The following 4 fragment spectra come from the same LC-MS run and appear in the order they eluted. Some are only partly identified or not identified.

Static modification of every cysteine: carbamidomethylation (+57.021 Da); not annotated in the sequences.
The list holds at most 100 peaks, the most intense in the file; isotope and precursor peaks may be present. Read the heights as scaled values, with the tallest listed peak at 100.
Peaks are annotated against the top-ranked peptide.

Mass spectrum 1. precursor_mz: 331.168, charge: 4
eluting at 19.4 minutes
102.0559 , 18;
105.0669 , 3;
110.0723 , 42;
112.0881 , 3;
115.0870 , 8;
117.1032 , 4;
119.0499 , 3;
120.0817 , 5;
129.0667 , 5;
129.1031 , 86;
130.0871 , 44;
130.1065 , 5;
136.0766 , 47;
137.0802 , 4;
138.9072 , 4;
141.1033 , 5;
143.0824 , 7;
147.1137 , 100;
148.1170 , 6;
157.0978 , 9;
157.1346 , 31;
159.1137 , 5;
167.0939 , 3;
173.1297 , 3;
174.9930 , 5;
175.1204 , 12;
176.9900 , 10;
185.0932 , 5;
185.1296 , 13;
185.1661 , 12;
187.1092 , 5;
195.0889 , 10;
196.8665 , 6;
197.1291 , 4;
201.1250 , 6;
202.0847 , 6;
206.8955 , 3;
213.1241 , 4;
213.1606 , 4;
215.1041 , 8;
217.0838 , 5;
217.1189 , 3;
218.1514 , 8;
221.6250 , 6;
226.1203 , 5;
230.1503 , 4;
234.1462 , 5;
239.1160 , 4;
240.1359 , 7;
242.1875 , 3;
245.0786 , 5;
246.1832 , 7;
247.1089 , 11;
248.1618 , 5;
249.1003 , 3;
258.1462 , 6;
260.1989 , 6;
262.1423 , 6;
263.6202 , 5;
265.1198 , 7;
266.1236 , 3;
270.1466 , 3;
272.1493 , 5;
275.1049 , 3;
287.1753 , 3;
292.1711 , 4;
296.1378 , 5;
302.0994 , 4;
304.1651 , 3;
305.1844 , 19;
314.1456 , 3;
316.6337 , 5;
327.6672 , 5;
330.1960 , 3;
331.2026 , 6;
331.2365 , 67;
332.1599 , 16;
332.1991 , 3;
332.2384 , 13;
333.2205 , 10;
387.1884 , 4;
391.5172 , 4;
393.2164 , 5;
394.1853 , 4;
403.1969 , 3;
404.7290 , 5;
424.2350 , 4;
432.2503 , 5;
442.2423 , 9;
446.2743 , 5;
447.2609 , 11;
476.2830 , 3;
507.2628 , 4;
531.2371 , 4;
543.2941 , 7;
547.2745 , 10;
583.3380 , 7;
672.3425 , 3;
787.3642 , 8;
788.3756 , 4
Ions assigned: y1 = 147.1137, y2 = 248.1618, y3 = 305.1844, y4 = 442.2423, y4(2+) = 221.6250, y5 = 543.2941, y5(2+) = 272.1493, y6 = 672.3425, y7 = 787.3642, y7(2+) = 394.1853, y10(3+) = 403.1969, b2 = 242.1875, y1-H2O = 129.1031, y1-NH3 = 130.0871, y2-H2O = 230.1503, y3-H2O = 287.1753, y4-H2O = 424.2350, y6-H2O(2+) = 327.6672, y9-H2O(2+) = 531.2371, internal THG = 296.1378, immonium E = 102.0559, immonium H = 110.0723, immonium Y = 136.0766, y1-H2O+i = 130.1065, immonium Y+i = 137.0802, y1+i = 148.1170
Interpretation: LKEYDETHGTK at M+1
Estimated probability: 0.99
Next best: nothing close
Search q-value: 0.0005
Taxon: Candida albicans
Stretches of unproven order: E3-Y4

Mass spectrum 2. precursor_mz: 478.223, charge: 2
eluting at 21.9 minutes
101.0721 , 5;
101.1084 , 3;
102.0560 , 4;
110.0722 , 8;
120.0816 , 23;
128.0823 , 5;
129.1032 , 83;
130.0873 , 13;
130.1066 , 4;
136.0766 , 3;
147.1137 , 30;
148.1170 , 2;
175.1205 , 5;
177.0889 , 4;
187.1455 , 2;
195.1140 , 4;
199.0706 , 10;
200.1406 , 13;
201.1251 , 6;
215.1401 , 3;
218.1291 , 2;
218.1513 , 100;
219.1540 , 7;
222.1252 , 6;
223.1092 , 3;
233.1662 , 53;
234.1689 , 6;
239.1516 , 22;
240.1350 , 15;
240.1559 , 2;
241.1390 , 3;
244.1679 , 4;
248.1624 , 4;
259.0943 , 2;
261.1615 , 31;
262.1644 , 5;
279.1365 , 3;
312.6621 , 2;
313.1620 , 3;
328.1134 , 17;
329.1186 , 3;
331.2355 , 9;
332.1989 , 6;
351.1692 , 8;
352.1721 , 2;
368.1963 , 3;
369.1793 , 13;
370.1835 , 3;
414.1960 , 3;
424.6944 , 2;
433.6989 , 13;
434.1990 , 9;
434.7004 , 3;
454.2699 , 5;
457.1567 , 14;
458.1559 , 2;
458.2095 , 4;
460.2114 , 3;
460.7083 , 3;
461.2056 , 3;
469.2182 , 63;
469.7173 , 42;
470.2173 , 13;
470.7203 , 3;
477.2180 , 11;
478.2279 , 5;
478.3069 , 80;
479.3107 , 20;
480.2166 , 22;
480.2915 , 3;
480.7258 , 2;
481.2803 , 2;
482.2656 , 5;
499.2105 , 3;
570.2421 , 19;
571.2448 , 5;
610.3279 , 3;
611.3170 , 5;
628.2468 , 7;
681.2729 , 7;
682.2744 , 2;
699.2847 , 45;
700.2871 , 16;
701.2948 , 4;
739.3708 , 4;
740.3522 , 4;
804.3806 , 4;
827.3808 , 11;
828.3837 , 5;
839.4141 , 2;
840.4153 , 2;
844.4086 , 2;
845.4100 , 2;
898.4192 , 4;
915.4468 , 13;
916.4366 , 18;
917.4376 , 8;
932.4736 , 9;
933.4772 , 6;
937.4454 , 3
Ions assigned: y2 = 177.0889, y3 = 328.1134, y4 = 457.1567, y5 = 570.2421, y6 = 699.2847, y7 = 827.3808, y7(2+) = 414.1960, b7(2+) = 433.6989, y6-H2O = 681.2729, b2-H2O = 239.1516, b2-NH3 = 240.1350, b3-H2O = 368.1963, b3-NH3 = 369.1793, b4-H2O = 481.2803, b4-NH3 = 482.2656, b5-H2O = 610.3279, b7-H2O(2+) = 424.6944, a1 = 101.0721, prec-H2O(2+) = 469.2182, immonium K = 101.1084, immonium E = 102.0560, b2-H2O+i = 240.1559, b2-NH3+i = 241.1390, y3+i = 329.1186, b3-NH3+i = 370.1835, b7(2+)+i = 434.1990, b7(2+)+2i = 434.7004, y4+i = 458.1559, prec-H2O(2+)+i = 469.7173, prec-H2O(2+)+2i = 470.2173, prec-H2O(2+)+3i = 470.7203, y5+i = 571.2448, y6-H2O+i = 682.2744, y6+i = 700.2871, y6+2i = 701.2948, y7+i = 828.3837
Interpretation: QKEIEESA + a sodium ion in place of a proton (+21.982 Da) (site open)
Estimated probability: 0.90
Next best: nothing close
Taxon: Candida albicans

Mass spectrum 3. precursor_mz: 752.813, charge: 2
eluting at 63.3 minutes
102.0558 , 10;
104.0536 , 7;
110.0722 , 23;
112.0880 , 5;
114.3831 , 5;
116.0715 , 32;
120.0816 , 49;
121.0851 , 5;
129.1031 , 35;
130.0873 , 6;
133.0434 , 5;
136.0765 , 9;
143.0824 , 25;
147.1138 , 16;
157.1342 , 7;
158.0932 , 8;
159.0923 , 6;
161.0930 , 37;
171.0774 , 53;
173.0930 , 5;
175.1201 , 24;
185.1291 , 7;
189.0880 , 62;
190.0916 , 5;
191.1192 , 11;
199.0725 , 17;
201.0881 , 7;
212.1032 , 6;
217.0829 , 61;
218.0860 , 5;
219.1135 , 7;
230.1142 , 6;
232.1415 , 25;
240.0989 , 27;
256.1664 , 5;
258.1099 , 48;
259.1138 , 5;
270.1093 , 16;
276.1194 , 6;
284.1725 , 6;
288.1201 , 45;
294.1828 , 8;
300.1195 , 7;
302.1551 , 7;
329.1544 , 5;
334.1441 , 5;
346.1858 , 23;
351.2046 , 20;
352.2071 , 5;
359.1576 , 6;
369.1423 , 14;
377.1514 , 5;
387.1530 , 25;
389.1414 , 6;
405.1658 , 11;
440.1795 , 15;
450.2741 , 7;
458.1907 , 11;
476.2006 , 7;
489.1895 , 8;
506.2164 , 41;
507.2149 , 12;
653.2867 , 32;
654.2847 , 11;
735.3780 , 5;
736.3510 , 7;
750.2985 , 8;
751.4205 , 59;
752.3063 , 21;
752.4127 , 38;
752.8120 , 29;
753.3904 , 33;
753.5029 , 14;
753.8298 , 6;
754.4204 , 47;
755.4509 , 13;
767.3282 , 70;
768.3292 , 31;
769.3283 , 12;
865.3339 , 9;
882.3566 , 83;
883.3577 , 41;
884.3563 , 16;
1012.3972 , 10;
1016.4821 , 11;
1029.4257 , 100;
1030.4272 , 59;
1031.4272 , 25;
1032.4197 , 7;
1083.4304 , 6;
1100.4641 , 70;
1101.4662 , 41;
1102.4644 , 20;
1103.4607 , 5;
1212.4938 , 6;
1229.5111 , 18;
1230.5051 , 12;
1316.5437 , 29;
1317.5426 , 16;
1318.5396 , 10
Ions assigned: y1 = 175.1201, y2 = 232.1415, y3 = 346.1858, y4 = 506.2164, y5 = 653.2867, y6 = 767.3282, y7 = 882.3566, y8 = 1029.4257, y9 = 1100.4641, y10 = 1229.5111, y11 = 1316.5437, b2 = 189.0880, b3 = 276.1194, b4 = 405.1658, b5 = 476.2006, y1-NH3 = 158.0932, y4-NH3 = 489.1895, y6-NH3 = 750.2985, y7-NH3 = 865.3339, y8-NH3 = 1012.3972, y9-NH3 = 1083.4304, b2-H2O = 171.0774, b3-H2O = 258.1099, b4-H2O = 387.1530, b5-H2O = 458.1907, a2 = 161.0930, prec(2+) = 752.8120, internal EA-CO = 173.0930, internal AF-CO = 191.1192, internal SE-H2O = 199.0725, internal EA = 201.0881, internal SE = 217.0829, internal AF = 219.1135, internal SEA-H2O = 270.1093, internal SEA = 288.1201, internal AFD = 334.1441, immonium E = 102.0558, immonium R-NH3 = 112.0880, immonium F = 120.0816, immonium C(cam) = 133.0434, immonium F+i = 121.0851, b2+i = 190.0916, internal SE+i = 218.0860, b3-H2O+i = 259.1138, y4+i = 507.2149, y5+i = 654.2847, y6+i = 768.3292, y6+2i = 769.3283, y7+i = 883.3577, y7+2i = 884.3563, y8+i = 1030.4272, y8+2i = 1031.4272, y9+i = 1101.4662, y9+2i = 1102.4644, y9+3i = 1103.4607, y10+i = 1230.5051, y11+i = 1317.5426, y11+2i = 1318.5396
Interpretation: STSEAFDNFCNGR
Estimated probability: 0.99
Next best: nothing close
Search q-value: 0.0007
Termini: one end was not made by the enzyme
Stretches of unproven order: S1-T2

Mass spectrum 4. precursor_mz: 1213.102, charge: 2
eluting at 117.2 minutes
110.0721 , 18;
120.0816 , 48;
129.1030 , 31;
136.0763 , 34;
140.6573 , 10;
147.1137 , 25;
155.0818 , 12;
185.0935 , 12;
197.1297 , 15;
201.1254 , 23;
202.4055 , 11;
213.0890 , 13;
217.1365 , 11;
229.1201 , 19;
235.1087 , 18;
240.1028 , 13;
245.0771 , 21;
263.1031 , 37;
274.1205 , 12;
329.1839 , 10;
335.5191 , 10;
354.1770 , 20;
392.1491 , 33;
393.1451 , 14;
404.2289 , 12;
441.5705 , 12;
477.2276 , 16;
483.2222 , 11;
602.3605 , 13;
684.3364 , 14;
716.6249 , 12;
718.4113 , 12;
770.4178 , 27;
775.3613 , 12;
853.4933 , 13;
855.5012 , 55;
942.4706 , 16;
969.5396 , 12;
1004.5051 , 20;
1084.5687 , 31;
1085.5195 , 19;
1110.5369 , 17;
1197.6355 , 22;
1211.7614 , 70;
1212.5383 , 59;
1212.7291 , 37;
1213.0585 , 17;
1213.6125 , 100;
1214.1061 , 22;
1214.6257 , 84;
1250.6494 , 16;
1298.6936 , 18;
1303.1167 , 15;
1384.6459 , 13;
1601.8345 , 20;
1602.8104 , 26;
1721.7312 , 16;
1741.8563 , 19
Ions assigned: y1 = 147.1137, y7 = 855.5012, y8 = 969.5396, y9 = 1084.5687, y10 = 1197.6355, y11 = 1298.6936, y14 = 1601.8345, b2 = 263.1031, b3 = 392.1491, y1-H2O = 129.1030, a2 = 235.1087, internal PQQ = 354.1770, internal PQQE = 483.2222, immonium F = 120.0816
Interpretation: FDEIN(+0.98)GFTTTTIDNPQQELIK
Estimated probability: 0.70
Next best: FDEINGFTTTTIDNPQQELIK at M+1 [0.15]
The 1 Da shift has two readings: isotope or deamidation.
Taxon: Candida albicans

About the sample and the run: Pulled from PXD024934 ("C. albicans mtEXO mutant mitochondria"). Organism of origin: Candida albicans. Sample details: material: isolated mitochondria; extract: FASP trypsin digest. Peptides were generated by digestion with trypsin. Which instrument and fragmentation? LTQ Orbitrap Elite and HCD.